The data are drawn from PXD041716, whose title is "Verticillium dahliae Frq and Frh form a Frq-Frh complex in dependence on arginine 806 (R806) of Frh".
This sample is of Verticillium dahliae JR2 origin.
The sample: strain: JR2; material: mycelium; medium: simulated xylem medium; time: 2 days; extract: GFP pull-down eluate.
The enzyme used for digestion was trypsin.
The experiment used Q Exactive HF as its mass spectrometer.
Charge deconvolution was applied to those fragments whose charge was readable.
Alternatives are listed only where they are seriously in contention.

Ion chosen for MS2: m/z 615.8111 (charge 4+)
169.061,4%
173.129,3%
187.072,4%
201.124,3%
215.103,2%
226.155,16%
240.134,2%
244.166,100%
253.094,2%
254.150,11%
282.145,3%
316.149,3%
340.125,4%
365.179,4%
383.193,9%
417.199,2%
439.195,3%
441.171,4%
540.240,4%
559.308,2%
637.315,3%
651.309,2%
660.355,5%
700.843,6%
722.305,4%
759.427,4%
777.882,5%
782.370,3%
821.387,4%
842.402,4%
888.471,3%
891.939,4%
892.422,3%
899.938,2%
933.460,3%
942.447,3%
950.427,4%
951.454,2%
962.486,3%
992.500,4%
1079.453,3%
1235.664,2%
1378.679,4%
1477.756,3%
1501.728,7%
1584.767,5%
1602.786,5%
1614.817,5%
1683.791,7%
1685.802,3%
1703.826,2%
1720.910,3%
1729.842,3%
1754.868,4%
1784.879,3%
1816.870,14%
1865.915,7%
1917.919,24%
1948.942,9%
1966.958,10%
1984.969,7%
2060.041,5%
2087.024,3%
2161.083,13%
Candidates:
- EGITSDHVEEKPLHEVTTVDPK, high, 90%
Mods: none; Monoisotopic mass: 2459.2180 Da; Share of listed intensity explained: 60%; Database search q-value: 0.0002; Source protein: Ysc84 actin-binding domain-containing protein (BJF96_g4041, A0A2J8C6X9); Position in protein: 252-273; Observed mass: 2459.215 Da; Stretches of unproven order: E1-G2, S5-H7, V8-K11, P12-H14, T18-D20, P21-K22
Peak assignments: y2 244.17 | y5 559.31 | y6 660.36 | y7 759.43 | y8 888.47 | y11 1235.66 | y15 1720.91 | y18 2060.04 | y19 2161.08 | b2 187.07 | y2-H2O 226.16 | b2-H2O 169.06 | b3-H2O 282.15 | b4-H2O 383.19 | b7-H2O 722.31 | b8-H2O 821.39 | b9-H2O 950.43 | b10-H2O 1079.45 | b10-H2O^2+ 540.24 | b14-H2O^2+ 777.88 | b15-H2O 1683.79 | b15-H2O^2+ 842.40 | b16-H2O^2+ 891.94 | b16-NH3^2+ 892.42 | b18-H2O 1984.97 | int VT-CO 173.13 | int VT 201.12 | int VD 215.10 | int DH 253.09 | int TVD 316.15 | int SDH 340.13 | int ITSD 417.20 | int SDHV 439.20 | int TSDH 441.17